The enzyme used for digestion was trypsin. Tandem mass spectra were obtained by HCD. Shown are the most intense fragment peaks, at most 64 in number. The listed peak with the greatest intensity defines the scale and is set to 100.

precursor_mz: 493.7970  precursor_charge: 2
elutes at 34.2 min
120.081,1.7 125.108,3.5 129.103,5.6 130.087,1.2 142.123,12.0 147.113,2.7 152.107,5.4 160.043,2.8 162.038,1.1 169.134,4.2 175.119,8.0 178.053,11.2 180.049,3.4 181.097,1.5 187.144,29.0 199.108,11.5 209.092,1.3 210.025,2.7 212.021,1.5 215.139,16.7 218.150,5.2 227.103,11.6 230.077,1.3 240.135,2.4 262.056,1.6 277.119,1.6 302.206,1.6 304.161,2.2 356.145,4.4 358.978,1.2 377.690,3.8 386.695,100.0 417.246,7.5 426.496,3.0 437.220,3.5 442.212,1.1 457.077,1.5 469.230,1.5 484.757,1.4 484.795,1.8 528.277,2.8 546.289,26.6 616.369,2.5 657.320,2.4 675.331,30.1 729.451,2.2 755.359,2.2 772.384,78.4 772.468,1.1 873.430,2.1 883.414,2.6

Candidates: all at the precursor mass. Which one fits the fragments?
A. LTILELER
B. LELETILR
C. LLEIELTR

Result: A, LTILELER. b and y ion matches: 5 for A, 1 for B and 1 for C.

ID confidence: 0.98
Annotation:
  175.119 y1
  304.161 y2
  417.246 y3
  546.289 y4
  215.139 b2
  528.277 y4-H2O
  187.144 a2
  484.795 p-H2O++